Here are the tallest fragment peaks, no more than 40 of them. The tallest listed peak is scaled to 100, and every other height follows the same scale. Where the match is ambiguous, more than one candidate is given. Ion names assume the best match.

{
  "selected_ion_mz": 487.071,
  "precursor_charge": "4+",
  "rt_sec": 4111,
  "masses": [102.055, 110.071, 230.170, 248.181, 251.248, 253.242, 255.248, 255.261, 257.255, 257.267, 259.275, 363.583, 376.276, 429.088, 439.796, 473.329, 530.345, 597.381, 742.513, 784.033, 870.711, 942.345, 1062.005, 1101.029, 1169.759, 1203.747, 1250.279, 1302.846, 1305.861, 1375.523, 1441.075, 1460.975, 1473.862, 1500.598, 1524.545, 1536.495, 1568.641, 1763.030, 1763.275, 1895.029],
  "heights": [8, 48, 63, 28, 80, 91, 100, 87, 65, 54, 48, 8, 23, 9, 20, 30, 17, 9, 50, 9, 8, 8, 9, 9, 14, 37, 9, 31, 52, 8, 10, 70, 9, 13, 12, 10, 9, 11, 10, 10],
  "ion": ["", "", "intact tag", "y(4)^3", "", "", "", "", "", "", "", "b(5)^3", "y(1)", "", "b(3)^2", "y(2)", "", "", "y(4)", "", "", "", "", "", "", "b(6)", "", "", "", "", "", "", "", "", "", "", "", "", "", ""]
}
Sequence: (+229.16)-KYK(+229.16)PLDLRPK(+229.16) (0.55) or K(+229.16)YK(+229.16)PLDLRPK(+229.16) (0.20)
Precursor neutral mass: 1944.255 Da

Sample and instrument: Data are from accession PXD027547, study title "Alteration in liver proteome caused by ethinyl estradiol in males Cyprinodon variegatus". The biological material was derived from Cyprinodon variegatus. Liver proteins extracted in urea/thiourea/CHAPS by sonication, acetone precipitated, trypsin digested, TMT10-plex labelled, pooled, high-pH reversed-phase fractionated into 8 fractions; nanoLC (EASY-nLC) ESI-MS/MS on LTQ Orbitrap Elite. The sample: run type: fraction series; material: liver; sex: male; TMT mix: 5 ethinyl estradiol 100 ng/L pools and 5 solvent control (DMSO) pools; time: 7 days exposure. Digestion protease: trypsin. What were the spectra measured on? LTQ Orbitrap Elite.